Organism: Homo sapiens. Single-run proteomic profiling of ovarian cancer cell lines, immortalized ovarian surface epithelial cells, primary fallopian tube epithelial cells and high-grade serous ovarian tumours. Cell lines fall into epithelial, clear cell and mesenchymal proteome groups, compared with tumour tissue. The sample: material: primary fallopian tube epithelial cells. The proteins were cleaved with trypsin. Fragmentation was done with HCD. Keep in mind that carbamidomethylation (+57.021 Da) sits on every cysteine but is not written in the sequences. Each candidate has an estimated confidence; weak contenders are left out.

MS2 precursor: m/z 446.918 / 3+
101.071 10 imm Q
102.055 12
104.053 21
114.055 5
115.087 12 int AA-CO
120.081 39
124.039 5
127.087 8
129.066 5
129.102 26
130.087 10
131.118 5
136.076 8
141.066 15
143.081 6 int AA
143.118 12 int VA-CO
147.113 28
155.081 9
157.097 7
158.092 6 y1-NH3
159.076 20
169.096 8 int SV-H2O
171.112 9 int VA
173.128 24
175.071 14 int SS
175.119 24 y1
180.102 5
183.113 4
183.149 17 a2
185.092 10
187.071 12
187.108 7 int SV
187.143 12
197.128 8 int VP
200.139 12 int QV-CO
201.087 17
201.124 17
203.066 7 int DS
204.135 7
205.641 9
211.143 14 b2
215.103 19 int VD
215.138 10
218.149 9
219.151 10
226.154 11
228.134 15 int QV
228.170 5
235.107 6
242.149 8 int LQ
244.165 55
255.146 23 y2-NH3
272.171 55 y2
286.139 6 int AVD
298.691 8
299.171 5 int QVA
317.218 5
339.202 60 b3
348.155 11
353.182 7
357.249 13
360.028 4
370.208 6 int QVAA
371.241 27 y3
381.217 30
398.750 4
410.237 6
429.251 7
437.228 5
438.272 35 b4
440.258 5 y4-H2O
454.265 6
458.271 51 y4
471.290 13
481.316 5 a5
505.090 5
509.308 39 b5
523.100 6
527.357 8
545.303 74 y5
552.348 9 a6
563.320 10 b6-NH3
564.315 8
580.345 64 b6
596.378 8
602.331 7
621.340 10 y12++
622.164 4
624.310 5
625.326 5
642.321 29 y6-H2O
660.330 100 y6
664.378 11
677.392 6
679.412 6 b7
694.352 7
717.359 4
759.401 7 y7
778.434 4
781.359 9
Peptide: PLQVAAVDSSVPR
Probability correct: 0.99
Monoisotopic mass: 1337.7303 Da
Explained intensity: 56%
Bonds covered: 12 of 12
From protein: Myeloid differentiation primary response protein MyD88 (MYD88, Q99836)
Protein's organism: Homo sapiens
Observed mass: 1337.732 Da
Residues whose order the peaks leave open: none